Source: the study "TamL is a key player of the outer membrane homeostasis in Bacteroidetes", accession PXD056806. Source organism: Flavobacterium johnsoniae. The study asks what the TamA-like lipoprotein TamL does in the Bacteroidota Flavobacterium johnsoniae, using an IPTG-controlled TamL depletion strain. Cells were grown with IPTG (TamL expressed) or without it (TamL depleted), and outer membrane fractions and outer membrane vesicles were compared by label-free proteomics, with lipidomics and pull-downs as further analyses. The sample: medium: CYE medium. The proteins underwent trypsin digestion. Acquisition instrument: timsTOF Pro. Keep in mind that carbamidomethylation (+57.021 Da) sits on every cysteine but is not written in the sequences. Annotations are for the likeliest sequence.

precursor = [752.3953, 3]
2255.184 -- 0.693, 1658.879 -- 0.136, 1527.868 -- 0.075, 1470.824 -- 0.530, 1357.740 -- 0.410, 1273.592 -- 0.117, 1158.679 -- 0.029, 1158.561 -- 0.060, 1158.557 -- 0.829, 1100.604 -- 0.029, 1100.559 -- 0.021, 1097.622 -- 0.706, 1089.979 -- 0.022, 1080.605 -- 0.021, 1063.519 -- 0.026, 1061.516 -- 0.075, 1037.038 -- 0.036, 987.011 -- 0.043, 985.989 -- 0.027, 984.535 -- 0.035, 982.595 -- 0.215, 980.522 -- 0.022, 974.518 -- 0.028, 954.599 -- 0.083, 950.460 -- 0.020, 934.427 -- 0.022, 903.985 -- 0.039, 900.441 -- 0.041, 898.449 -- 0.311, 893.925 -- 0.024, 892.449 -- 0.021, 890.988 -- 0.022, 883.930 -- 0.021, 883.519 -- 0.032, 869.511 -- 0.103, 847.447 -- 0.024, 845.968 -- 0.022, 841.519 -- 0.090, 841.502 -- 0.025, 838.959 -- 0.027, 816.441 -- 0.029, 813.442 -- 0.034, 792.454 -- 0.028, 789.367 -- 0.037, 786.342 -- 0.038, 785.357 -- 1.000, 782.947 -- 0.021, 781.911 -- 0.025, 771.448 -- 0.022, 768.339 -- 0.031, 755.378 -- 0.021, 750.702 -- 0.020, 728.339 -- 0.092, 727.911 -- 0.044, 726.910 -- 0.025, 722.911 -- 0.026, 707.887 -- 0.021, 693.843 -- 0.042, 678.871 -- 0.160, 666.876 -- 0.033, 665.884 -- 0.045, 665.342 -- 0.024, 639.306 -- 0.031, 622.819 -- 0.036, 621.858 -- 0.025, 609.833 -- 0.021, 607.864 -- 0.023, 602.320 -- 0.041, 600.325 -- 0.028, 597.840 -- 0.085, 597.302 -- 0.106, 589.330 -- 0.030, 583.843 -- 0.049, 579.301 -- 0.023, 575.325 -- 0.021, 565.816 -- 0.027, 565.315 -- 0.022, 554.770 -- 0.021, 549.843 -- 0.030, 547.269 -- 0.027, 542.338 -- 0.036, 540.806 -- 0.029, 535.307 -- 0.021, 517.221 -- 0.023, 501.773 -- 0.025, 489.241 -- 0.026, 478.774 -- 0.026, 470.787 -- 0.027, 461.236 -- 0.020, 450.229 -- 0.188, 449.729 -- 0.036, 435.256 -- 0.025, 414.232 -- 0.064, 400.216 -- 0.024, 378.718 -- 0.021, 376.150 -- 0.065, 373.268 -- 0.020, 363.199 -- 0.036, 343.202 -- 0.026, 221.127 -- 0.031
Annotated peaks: y3 = 363.20 | internal DPY = 376.15 | b7^2 = 378.72 | b4 = 414.23 | b8^2 = 435.26 | y8^2 = 449.73 | y4 = 450.23 | b10-NH3^2 = 540.81 | b5 = 542.34 | b11-NH3^2 = 589.33 | y5 = 597.30 | b11^2 = 597.84 | y12^2 = 693.84 | b13-H2O^2 = 726.91 | y6 = 728.34 | y7-NH3 = 768.34 | y7 = 785.36 | a8 = 841.52 | b8 = 869.51 | y8 = 898.45 | a9 = 954.60 | b9 = 982.60 | y17^2 = 985.99 | y9 = 1061.52 | b10-NH3 = 1080.61 | b10 = 1097.62 | y10 = 1158.56 | y11 = 1273.59 | b12 = 1357.74 | b13 = 1470.82 | b14 = 1527.87 | b15 = 1658.88 | precursor = 2255.18
Top hit: GKVEKDVILDPYLGMFSTSR
Match probability: 99%
Modified residues: none
Formula: C101H163N25O31S
Calculated mass: 2254.1668 Da
Error: -1.2 ppm
Share of listed intensity explained: 67%
Organism: Flavobacterium johnsoniae
Neutral mass: 2254.164 Da
Order not shown by the fragments: G1-V3, D6-V7, T18-R20